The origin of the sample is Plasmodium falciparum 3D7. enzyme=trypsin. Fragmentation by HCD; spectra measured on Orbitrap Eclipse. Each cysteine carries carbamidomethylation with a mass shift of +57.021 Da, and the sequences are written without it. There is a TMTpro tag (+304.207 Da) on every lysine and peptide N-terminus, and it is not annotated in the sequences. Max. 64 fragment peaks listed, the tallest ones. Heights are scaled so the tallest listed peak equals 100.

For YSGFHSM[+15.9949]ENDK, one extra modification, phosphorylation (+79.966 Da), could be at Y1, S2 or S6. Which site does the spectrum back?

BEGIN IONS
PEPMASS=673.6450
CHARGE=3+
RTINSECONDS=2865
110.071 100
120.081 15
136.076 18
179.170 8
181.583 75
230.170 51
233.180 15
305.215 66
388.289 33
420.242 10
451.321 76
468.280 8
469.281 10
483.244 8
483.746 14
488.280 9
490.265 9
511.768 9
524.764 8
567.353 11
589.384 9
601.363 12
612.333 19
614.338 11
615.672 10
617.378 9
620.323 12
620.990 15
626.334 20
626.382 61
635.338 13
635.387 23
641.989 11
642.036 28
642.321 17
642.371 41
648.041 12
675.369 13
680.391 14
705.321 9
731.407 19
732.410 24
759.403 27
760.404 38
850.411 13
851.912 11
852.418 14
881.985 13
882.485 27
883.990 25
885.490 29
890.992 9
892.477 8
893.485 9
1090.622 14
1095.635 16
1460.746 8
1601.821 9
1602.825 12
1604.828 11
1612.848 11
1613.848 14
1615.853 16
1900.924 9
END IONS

YSGFHS[+79.9663]M[+15.9949]ENDK, with S6 as the site. It is S6, and not S2, that fits b3 at 612.333 and b4 at 759.403. ion(s): b1 at 468.280, b3 at 612.333 and b4 at 759.403 | fits: S6 | does not fit: Y1.

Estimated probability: 0.99
Assignments: 110.071 (imm(H)), 120.081 (imm(F)), 136.076 (imm(Y)), 305.215 (tag ion), 451.321 (y1), 468.280 (b1), 483.244 (b6-H3PO4^2), 612.333 (b3), 680.391 (y3), 731.407 (a4), 759.403 (b4), 892.477 (y5-CH4SO)